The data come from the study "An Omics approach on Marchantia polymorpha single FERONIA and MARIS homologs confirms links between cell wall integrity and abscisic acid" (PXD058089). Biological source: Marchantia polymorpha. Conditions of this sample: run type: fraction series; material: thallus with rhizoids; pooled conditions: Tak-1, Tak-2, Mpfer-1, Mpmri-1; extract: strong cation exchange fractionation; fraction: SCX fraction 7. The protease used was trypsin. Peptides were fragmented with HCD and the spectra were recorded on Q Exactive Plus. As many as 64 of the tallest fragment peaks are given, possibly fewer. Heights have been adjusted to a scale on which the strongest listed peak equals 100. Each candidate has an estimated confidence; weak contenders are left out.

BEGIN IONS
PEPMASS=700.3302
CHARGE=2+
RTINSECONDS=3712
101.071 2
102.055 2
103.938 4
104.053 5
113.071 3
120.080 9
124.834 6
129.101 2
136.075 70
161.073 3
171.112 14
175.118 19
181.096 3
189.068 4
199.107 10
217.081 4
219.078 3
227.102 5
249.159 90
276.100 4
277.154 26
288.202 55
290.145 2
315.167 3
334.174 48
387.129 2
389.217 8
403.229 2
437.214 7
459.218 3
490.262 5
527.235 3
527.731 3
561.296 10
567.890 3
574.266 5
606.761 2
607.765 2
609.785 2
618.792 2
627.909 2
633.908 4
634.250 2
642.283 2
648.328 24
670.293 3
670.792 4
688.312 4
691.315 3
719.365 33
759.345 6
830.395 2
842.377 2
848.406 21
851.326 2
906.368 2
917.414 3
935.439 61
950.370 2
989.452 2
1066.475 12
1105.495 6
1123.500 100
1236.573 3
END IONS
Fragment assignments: 175.118 -> y1 +R; 288.202 -> y2 +I; 403.229 -> y3 +D; 490.262 -> y4 +S; 561.296 -> y5 +A; 648.328 -> y6 +S; 719.365 -> y7 +A; 848.406 -> y8 +E; 935.439 -> y9 +S; 1066.475 -> y10 +M; 1123.500 -> y11 +G; 1236.573 -> y12 +L; 618.792 -> y12^2+; 277.154 -> b2 +YL; 334.174 -> b3 +G; 830.395 -> y8-H2O; 459.218 -> y9-H2O^2+; 1105.495 -> y11-H2O; 609.785 -> y12-H2O^2+; 249.159 -> a2; 691.315 -> p-H2O^2+; 161.073 -> GM-CO internal; 171.112 -> LG internal; 189.068 -> GM internal; 217.081 -> SE internal; 219.078 -> MS internal; 276.100 -> GMS internal; 102.055 -> E immonium; 104.053 -> M immonium; 136.075 -> Y immonium
Proposed peptide: YLGMSEASASDIR
Estimated probability: 99%
Modifications: none
Elemental formula: C58H94N16O22S
Observed mass: 1398.646 Da
Order taken from the database: none